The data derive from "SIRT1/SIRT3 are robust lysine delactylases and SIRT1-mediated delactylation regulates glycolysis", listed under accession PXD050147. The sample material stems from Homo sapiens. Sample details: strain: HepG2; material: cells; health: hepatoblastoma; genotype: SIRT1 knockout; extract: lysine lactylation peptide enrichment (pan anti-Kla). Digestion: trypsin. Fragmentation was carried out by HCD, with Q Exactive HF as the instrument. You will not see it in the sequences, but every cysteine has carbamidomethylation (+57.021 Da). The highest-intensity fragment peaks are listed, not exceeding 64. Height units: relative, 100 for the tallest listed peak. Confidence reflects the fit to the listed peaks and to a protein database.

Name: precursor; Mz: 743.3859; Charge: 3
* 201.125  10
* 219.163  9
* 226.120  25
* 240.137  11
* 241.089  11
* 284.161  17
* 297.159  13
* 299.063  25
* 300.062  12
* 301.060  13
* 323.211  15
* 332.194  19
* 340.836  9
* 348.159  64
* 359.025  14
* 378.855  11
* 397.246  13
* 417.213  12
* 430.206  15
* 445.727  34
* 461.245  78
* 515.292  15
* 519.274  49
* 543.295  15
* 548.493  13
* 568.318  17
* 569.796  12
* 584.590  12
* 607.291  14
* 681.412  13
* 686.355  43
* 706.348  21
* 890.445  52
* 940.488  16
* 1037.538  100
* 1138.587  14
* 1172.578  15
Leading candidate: M(+15.99)K(+72.02)LPQFGISTPGSDLHVNAK [favoured, 75%]
Assignments:
201.125 y2-NH3
226.120 PQ internal
284.161 b2-CH4SO
332.194 y3
348.159 b2
397.246 b3-CH4SO
417.213 b6(2+)
430.206 PQFG internal
445.727 b7(2+)
461.245 b3
519.274 y10(2+)
543.295 PQFGI internal
568.318 y5
569.796 y11(2+)
681.412 y6
686.355 b5
890.445 b7
940.488 y9
1037.538 y10
1138.587 y11